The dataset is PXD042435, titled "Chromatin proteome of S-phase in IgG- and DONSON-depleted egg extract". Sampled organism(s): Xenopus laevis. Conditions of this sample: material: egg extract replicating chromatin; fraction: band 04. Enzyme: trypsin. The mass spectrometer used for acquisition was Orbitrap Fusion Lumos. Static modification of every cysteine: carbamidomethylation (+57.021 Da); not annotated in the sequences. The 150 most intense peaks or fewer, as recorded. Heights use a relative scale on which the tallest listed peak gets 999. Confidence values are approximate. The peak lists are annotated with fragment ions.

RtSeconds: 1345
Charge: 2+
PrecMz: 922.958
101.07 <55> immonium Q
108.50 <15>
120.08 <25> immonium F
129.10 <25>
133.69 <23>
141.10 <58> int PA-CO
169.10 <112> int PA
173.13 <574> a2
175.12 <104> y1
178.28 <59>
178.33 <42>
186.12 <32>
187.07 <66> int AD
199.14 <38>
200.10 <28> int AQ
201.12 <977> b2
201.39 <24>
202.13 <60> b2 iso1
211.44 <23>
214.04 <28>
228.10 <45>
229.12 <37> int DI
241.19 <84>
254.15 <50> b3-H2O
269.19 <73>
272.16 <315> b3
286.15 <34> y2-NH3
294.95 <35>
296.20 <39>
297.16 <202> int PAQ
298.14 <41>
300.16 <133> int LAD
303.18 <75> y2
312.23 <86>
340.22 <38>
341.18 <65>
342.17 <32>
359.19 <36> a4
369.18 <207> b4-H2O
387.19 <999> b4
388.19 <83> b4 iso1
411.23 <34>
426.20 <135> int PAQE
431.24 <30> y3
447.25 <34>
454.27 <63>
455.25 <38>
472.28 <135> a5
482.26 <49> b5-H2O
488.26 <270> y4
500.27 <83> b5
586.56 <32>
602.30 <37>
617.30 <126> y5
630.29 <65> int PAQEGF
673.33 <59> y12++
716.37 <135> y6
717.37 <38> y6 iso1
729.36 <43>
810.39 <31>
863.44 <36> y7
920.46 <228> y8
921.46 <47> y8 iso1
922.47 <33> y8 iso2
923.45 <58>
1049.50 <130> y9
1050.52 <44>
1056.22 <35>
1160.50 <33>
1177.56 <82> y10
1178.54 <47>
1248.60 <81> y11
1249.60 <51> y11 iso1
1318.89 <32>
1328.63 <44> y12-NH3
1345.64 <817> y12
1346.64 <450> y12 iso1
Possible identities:
#1 SLADIPAQEGFVEGQQR [99%]
Chemical formula: C79H125N23O28
Theoretical neutral mass: 1843.9064 Da
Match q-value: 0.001
Protein: ATPase family AAA domain-containing protein 5 isoform X1 (atad5.L, A0A8J1LW67)
Species: Xenopus laevis
Observed mass: 1843.901 Da
Order taken from the database: S1-L2